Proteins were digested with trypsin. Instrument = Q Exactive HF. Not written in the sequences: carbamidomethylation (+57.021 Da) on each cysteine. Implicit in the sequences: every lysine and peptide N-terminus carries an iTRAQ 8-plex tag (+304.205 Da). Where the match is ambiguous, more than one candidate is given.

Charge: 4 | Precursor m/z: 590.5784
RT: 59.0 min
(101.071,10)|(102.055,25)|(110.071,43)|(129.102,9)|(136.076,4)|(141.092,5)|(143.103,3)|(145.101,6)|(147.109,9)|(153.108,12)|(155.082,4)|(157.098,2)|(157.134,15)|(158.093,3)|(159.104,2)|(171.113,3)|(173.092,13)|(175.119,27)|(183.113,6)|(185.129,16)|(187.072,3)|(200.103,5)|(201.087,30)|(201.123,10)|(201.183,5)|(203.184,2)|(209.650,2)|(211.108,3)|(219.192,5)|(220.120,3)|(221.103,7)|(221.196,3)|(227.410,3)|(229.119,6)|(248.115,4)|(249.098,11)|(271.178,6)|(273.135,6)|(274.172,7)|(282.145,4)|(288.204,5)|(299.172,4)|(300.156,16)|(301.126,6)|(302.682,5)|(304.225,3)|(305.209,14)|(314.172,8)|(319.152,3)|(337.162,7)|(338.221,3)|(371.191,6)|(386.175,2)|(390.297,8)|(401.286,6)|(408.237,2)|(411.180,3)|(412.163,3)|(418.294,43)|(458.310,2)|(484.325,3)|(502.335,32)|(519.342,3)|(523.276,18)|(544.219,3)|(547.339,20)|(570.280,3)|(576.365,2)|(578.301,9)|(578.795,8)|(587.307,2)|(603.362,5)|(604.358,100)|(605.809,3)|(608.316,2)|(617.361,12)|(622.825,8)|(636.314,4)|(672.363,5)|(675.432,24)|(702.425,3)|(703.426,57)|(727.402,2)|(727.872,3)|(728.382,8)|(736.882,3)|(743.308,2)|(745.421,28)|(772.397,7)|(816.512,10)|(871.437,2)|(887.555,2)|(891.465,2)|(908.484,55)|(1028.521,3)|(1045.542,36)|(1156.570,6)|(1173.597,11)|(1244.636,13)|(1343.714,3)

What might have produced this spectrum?
LEGVLAEVAQHYQDTLIR 99%

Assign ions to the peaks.
175.119 y1
288.204 y2
401.286 y3
502.335 y4
617.361 y5
745.421 y6
908.484 y7
1045.542 y8
523.276 y8 2+
1173.597 y9
587.307 y9 2+
1244.636 y10
622.825 y10 2+
1343.714 y11
672.363 y11 2+
736.882 y12 2+
772.397 y13 2+
418.294 b1
547.339 b2
604.358 b3
703.426 b4
816.512 b5
887.555 b6
158.093 y1-NH3
271.178 y2-NH3
484.325 y4-H2O
727.402 y6-H2O
891.465 y7-NH3
1028.521 y8-NH3
1156.570 y9-NH3
578.301 y9-H2O 2+
578.795 y9-NH3 2+
727.872 y12-H2O 2+
390.297 a1
519.342 a2
576.365 a3
675.432 a4
129.102 GV-CO internal
157.098 GV internal
157.134 LA-CO internal
171.113 VA internal
173.092 AE-CO internal
185.129 LA internal
187.072 EG internal
200.103 AQ internal
201.087 AE internal
201.123 EV-CO internal
211.108 EV-H2O internal
229.119 EV internal
282.145 AEV-H2O internal
299.172 VAQ internal
300.156 AEV internal
314.172 LAE internal
337.162 AQH internal
371.191 AEVA internal
544.219 HYQD internal
101.071 immonium Q
102.055 immonium E
110.071 immonium H
136.076 immonium Y

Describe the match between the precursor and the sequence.
The error is -0.2 ppm, given a calculated m/z of 590.5785.

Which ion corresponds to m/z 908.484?
m/z 908.484 is assigned as y7, that is, the last 7 residues (YQDTLIR), charge 1+.

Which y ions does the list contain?
y1, y2, y3, y4, y5, y6, y7, y8, y9, y10, y11, y12 and y13.

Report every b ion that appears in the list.
b1, b2, b3, b4, b5 and b6.